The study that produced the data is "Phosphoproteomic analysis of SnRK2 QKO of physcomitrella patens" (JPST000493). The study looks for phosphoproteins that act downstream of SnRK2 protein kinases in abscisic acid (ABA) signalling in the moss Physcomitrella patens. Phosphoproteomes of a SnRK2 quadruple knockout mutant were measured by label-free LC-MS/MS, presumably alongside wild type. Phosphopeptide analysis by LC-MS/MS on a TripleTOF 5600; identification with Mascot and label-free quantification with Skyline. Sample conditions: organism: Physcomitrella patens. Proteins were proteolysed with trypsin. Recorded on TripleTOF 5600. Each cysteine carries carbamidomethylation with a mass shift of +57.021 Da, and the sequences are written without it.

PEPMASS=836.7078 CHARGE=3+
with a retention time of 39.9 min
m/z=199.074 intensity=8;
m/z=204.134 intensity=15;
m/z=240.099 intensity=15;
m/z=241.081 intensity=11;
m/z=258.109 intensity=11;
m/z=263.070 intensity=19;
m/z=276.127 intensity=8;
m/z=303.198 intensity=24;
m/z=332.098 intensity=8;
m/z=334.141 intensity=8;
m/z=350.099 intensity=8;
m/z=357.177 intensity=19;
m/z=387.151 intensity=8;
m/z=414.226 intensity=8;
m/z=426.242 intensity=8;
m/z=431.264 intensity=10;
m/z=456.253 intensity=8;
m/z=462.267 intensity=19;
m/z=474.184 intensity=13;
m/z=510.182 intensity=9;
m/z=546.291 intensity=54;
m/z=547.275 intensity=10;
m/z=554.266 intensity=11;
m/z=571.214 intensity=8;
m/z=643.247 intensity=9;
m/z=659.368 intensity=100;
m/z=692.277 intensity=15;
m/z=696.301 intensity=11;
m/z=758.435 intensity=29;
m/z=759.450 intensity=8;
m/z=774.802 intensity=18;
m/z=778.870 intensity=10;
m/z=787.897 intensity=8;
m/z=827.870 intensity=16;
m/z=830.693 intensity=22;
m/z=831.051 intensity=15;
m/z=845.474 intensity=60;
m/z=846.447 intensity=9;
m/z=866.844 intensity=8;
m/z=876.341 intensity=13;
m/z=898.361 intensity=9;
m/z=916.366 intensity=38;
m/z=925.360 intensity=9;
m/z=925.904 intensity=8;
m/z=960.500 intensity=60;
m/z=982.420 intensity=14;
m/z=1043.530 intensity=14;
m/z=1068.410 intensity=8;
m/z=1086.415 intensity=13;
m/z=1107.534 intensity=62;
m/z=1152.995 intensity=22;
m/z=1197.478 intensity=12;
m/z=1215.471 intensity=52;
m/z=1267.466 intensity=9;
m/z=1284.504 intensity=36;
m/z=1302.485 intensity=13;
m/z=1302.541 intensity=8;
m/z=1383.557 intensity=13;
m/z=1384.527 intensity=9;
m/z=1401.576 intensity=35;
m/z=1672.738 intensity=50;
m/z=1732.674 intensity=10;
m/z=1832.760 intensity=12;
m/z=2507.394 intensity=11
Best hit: (ac)-SEQSDVSHSSESVM(ox)DSVIDQVGK, probability 0.98
Mods: acetylation on the N-terminus and oxidation on M14
Chemical formula: C100H162N28O45S
Calculated monoisotopic mass: 2507.0970 Da
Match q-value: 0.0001
Residues the ladder does not order: S1-Q3, D5-S10, G22-K23
Marked peaks:
| m/z | ion |
|---|---|
| 659.368 | y6 |
| 1107.534 | y10 |
| 845.474 | y8 |
| 960.500 | y9 |
| 546.291 | y5 |
| 1215.471 | b11 |
| 916.366 | b17-H2O(2+) |
| 1284.504 | b12-H2O |
| 1401.576 | b13 |
| 758.435 | y7 |
| 303.198 | y3 |
| 830.693 | precursor-H2O(3+) |
| 1152.995 | b21(2+) |
| 263.070 | M(ox)D internal |
| 357.177 | IDQ internal |
| 774.802 | b14(2+) |
| 692.277 | b13-H2O(2+) |
| 204.134 | y2 |
| 240.099 | EQ-H2O internal |
| 1043.530 | y10-CH4SO |
| 474.184 | b4 |
| 1086.415 | b10 |
| 1383.557 | b13-H2O |
| 1302.485 | b12 |
| 1197.478 | b11-H2O |
| 258.109 | EQ internal |
| 241.081 | b2-H2O |
| 554.266 | y10(2+) |
| 1732.674 | b16-H2O |
| 431.264 | y4 |
| 1384.527 | b13-NH3 |
| 643.247 | b12-NH3(2+) |
| 925.360 | b17(2+) |
| 350.099 | M(ox)DS internal |
| 866.844 | b16-H2O(2+) |
| 1068.410 | b10-H2O |
| 334.141 | SVM(ox) internal |
| 387.151 | b3 |